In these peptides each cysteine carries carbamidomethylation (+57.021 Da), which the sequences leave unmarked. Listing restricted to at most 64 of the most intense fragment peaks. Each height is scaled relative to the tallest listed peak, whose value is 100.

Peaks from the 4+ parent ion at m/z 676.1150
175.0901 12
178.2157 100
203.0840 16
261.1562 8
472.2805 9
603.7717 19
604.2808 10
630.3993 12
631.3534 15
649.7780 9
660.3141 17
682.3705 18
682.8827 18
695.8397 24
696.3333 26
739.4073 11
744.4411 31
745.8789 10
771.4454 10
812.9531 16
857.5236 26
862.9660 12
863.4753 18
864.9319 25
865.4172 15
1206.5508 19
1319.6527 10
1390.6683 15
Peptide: NLKFQLLVQQVALGTMMHCQTLK
Confidence: high, 90%
Modifications: only the fixed ones
Error: +1.2 ppm
Matched intensity: 40%
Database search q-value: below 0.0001
Species: Homo sapiens
Order taken from the database: N1-Q5, V8-V11, G14-K23
Interpreted peaks: 472.2805 [y4-NH3], 603.7717 [y10(2+)], 631.3534 [b5], 660.3141 [y11(2+)], 695.8397 [y12(2+)], 744.4411 [b6], 857.5236 [b7], 864.9319 [y15-NH3(2+)], 1206.5508 [y10], 1319.6527 [y11], 1390.6683 [y12]

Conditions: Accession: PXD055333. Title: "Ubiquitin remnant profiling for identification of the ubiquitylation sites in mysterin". The analysed material came from Homo sapiens. Experimental condition: strain: HEK293T; material: cells; genotype: mysterin RING finger mutant (H4014N) overexpression; extract: K-ε-GG ubiquitin remnant peptide enrichment. Protease for the digest: trypsin. The mass spectrometer used was Orbitrap Fusion Lumos, with HCD as the fragmentation method.